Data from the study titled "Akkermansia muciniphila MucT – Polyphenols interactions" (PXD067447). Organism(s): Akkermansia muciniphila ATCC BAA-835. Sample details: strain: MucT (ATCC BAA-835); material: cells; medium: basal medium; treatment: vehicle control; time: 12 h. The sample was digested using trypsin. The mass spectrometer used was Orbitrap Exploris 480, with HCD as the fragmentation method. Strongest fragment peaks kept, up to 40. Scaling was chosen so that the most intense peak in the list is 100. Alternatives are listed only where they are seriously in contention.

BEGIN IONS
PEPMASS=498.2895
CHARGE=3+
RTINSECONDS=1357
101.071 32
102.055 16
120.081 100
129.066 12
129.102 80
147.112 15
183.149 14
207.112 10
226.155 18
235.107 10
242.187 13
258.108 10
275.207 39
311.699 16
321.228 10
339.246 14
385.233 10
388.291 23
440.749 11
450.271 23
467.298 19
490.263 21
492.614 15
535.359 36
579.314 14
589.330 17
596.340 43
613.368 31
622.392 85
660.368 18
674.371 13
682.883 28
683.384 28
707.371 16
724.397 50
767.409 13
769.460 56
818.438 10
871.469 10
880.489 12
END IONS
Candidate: KPLQEQFSFIKK
Posterior probability: 0.99
Precursor mass error: +1.2 ppm
Explained intensity: 85%
Protein's organism: Akkermansia muciniphila
Peaks accounted for: immonium F 120.081, y5 622.392, y1-H2O 129.102, y6 769.460, b6 724.397, b5 596.340, y2 275.207, y4 535.359, immonium Q 101.071, y11++ iso1 683.384, y11++ 682.883, b4-NH3 450.271, y3 388.291, b4 467.298, b2 226.155, b6-NH3 707.371, y5++ 311.699, immonium E 102.055, y1 147.112, parent-NH3+++ 492.614, b5-NH3 579.314, y11-NH3++ 674.371, internal IK 242.187, y7-NH3 880.489, y7-NH3++ 440.749, b3-H2O 321.228, b7 871.469, internal QE 258.108, y6++ 385.233, internal FS-CO 207.112, internal FS 235.107
Another precursor seems to contribute: GASSAASAASAAVDTVR/3 at m/z 497.92, with b2 129.066, y4 490.263, y5 589.330, y6 660.368, y8 818.438